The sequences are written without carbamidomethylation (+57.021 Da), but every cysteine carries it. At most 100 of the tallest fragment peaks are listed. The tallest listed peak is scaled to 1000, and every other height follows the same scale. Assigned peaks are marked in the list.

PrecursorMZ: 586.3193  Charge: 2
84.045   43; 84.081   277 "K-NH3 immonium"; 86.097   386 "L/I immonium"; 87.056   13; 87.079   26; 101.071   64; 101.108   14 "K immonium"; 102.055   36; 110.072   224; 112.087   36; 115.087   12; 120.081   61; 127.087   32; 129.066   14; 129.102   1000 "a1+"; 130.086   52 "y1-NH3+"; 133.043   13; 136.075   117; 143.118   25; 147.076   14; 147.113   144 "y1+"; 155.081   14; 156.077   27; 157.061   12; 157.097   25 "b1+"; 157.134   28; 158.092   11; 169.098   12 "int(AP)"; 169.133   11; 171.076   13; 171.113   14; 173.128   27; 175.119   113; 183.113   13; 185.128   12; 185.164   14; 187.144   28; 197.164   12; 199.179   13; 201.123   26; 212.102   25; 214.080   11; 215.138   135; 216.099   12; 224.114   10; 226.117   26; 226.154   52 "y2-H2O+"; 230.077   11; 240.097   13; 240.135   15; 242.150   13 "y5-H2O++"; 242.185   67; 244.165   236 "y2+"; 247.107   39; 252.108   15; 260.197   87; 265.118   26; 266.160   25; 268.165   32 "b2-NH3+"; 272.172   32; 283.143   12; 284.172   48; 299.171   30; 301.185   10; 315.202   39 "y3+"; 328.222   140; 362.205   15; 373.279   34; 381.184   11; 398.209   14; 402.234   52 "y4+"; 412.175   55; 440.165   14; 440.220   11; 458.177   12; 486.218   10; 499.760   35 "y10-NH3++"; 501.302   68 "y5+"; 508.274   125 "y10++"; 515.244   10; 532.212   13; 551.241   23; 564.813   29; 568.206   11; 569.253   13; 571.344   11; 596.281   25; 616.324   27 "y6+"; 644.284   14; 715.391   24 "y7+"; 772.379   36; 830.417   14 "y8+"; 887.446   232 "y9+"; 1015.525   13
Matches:
#1 (carb)-IKGDVDVSAPK (confident, 99%)
Modifications: carbamylation on the N-terminus
Chemical formula: C50H86N14O18
Calculated monoisotopic mass: 1170.6245 Da
Error: -0.3 ppm
Share of listed intensity explained: 56%
Residues whose order the peaks leave open: none

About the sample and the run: Source organism: Homo sapiens. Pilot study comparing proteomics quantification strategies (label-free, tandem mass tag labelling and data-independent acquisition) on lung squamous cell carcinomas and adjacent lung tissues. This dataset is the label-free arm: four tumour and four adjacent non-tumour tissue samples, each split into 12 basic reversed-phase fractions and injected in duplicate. Experimental condition: material: lung tissue; clinical group: lung squamous cell carcinoma tumor; method: label-free LC-MS/MS, Q Exactive, basic reversed-phase fractionation; fraction: bRPLC fraction 03. Proteins were cut into peptides with trypsin. For these spectra the fragmentation method was HCD.